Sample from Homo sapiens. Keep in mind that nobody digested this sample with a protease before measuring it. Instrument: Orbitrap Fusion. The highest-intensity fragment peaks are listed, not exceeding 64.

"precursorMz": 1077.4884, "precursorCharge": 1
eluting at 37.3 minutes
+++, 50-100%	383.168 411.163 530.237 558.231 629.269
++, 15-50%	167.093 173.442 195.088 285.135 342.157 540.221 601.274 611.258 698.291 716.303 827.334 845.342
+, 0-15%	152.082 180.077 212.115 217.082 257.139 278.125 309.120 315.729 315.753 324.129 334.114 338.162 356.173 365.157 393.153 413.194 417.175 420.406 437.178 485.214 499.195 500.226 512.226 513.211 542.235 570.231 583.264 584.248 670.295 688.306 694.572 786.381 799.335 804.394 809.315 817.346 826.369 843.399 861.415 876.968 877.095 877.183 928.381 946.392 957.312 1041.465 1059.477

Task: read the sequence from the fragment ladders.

A precursor at m/z 1077.4884 with charge 1+ means a neutral mass of 1076.481 Da.

b ladder as read from the N-terminus, with a proton (1.007) as the base:
b2 217.082: +216.075 = maybe C + L/I, or D + T, or E + S; order not shown
b4 411.163: +194.081 = maybe G + H; order not shown
b5 558.231: +147.068 = F
b6 629.269: +71.038 = A
b7 716.303: +87.034 = S
b8 845.342: +129.039 = E
b9 946.392: +101.050 = T
Remainder from the last b ion to MH+ minus water: 113.09 = L/I

Result: <216.075><194.081>FASETL, incomplete where a mass is shown. Any L could be I.

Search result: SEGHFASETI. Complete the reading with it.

SE accounts for the 216.075 gap (calc. 216.075).
GH accounts for the 194.081 gap (calc. 194.080).
Peptide mass: 1076.477 Da (calculated).

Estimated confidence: 99%
Peak assignments: 167.09 -> int GH-CO | 195.09 -> int GH | 217.08 -> b2 | 257.14 -> int HF-CO | 285.14 -> int HF | 324.13 -> int EGH | 342.16 -> int GHF | 356.17 -> int HFA | 383.17 -> a4 | 411.16 -> b4 | 413.19 -> int GHFA | 530.24 -> a5 | 540.22 -> b5-H2O | 558.23 -> b5 | 601.27 -> a6 | 611.26 -> b6-H2O | 629.27 -> b6 | 688.31 -> a7 | 698.29 -> b7-H2O | 716.30 -> b7 | 786.38 -> y7-H2O | 804.39 -> y7 | 817.35 -> a8 | 827.33 -> b8-H2O | 843.40 -> y8-H2O | 845.34 -> b8 | 861.42 -> y8 | 928.38 -> b9-H2O | 946.39 -> b9 | 1059.48 -> p-H2O